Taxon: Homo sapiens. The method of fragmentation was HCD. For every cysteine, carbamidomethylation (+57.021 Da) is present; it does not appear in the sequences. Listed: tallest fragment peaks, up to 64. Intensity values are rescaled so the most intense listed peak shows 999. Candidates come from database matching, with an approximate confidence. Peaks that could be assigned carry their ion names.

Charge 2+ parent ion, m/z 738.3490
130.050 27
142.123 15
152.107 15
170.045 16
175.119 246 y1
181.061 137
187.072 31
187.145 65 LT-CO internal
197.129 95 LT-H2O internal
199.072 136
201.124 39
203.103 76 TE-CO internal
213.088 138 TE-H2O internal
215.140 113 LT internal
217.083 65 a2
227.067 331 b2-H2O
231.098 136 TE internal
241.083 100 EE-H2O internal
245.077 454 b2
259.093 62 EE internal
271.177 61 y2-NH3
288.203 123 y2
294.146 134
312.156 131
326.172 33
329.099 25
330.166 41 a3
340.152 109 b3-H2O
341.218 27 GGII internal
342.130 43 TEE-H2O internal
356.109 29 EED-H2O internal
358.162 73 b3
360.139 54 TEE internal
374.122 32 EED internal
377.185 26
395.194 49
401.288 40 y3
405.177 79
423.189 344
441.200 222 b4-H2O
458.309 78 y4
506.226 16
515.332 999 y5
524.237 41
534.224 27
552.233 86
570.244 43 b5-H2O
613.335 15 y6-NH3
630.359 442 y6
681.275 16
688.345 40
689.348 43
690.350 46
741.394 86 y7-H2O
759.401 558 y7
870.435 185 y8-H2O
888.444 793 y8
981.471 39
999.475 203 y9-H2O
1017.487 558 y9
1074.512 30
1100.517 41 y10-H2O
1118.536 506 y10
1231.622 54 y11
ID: EDLTEEEDGGIIR, 0.99
Calculated monoisotopic mass: 1474.6787 Da | Bond coverage: 11 of 12 | Source protein: Peptidyl-prolyl cis-trans isomerase FKBP4 (FKBP4, Q02790) | Order taken from the database: E1-D2